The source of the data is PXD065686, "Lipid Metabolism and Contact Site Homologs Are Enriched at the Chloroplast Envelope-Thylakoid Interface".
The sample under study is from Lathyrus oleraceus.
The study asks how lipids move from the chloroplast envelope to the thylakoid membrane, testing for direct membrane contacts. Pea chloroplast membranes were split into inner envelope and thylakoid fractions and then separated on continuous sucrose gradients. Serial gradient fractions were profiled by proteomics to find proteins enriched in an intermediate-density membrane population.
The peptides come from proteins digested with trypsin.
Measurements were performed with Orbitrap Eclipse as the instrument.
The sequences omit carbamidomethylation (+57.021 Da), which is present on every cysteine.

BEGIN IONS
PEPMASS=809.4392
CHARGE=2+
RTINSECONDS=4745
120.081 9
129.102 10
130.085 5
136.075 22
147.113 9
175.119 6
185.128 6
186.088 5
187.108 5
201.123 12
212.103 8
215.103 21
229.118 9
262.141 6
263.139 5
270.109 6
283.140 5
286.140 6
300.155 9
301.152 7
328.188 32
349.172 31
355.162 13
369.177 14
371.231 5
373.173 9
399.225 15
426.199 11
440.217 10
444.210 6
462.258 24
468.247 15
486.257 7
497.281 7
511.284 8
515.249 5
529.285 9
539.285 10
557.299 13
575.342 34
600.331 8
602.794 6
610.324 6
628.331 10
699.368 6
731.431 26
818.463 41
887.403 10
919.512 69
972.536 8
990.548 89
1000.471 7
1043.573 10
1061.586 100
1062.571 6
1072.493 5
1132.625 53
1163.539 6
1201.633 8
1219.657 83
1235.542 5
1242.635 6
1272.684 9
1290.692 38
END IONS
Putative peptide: VDIASAAATSGVLLSDK (99%)
Mods: none
Chemical formula: C69H120N18O26
Monoisotopic mass: 1616.8621 Da
Organism: Pisum sativum
Order not shown by the fragments: V1-D2, G11-V12
Fragment matches:
147.113: y1
262.141: y2
349.172: y3
462.258: y4
575.342: y5
731.431: y7
818.463: y8
919.512: y9
990.548: y10
1061.586: y11
1132.625: y12
1219.657: y13
1290.692: y14
215.103: b2
328.188: b3
399.225: b4
486.257: b5
557.299: b6
628.331: b7
699.368: b8
129.102: y1-H2O
130.085: y1-NH3
972.536: y10-H2O
1043.573: y11-H2O
1272.684: y14-H2O
468.247: b5-H2O
539.285: b6-H2O
187.108: a2
371.231: a4
185.128: IA internal
201.123: LS internal
229.118: DI internal
300.155: DIA internal
301.152: ASAA internal